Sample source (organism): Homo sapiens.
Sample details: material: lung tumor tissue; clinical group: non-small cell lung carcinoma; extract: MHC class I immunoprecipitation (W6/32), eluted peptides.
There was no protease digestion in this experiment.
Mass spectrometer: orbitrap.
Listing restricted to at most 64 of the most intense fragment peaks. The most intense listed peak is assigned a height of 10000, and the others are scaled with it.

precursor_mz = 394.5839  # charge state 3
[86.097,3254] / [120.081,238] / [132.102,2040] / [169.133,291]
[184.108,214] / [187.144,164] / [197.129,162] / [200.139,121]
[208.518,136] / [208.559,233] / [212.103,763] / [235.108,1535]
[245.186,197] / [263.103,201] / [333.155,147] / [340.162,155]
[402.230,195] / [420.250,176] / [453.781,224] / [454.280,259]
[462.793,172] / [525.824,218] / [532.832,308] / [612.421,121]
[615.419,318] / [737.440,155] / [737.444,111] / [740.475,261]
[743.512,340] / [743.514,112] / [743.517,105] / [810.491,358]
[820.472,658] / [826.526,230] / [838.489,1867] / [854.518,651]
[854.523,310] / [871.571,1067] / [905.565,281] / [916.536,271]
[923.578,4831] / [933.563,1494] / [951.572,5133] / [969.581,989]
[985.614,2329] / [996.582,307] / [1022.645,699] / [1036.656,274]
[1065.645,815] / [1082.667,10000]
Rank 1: VPNQKRLTLL
Posterior probability: 99%
Close rivals: none found
Modifications: none
Calculated mass: 1180.7292 Da
Error: +0.6 ppm
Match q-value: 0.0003
From protein: Long-chain-fatty-acid--CoA ligase 4 (ACSL4, O60488)
Location: 617-626
Protein's organism: Homo sapiens
Measured neutral mass: 1180.730 Da
Order not fixed by the main ion series: R6-T8
Fragment matches:
ion	m/z
immonium L/I	86.10
y_1	132.10
a_2	169.13
internal PN-28	184.11
b_2	197.13
internal PN	212.10
y_2	245.19
internal PNQ	340.16
b_9(2+)	525.82
y_9-18(2+)	532.83
y_5	615.42
internal PNQKRL	737.44
y_6	743.51
y_7	871.57
y_8	985.61
y_9-17	1065.65
y_9	1082.67